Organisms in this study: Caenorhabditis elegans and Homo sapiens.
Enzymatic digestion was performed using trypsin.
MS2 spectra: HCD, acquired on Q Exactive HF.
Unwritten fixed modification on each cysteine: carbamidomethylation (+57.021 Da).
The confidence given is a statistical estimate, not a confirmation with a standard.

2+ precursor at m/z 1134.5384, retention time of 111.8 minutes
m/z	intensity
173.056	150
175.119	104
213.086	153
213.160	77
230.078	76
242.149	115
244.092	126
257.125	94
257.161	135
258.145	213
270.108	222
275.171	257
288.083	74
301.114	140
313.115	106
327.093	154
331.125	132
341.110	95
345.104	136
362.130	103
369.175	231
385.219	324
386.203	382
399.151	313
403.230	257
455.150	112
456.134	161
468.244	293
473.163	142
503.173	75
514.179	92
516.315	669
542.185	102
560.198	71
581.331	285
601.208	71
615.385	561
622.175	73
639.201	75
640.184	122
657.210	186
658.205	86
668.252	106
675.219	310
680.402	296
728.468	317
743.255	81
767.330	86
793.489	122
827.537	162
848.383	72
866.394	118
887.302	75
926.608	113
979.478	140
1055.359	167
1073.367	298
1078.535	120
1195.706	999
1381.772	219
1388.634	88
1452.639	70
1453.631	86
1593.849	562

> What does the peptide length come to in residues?
Number of residues: 22.

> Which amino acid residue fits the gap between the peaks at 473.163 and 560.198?
For a gap of 87.035, the match is serine (S), with residue mass 87.032.

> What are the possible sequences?
GDGDQSDPDGEPGDVVIVIQQK [high, 99%]

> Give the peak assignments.
y2 275.171
y3 403.230
y4 516.315
y5 615.385
y6 728.468
y7 827.537
y8 926.608
y11 1195.706
y13 1381.772
y15 1593.849
b2 173.056
b3 230.078
b4 345.104
b5 473.163
b6 560.198
b7 675.219
b9 887.302
b11 1073.367
y2-H2O 257.161
y2-NH3 258.145
y3-H2O 385.219
y3-NH3 386.203
b4-H2O 327.093
b5-H2O 455.150
b5-NH3 456.134
b6-H2O 542.185
b7-H2O 657.210
b11-H2O 1055.359
internal-DP 213.086
internal-VI 213.160
internal-IQ 242.149
internal-DQ 244.092
internal-QQ 257.125
internal-PDG 270.108
internal-DGD 288.083
internal-GDQ 301.114
internal-DQS-H2O 313.115
internal-DQS 331.125
internal-PGDV 369.175
internal-PDGE 399.151
internal-PGDVV 468.244
internal-PGDVVI 581.331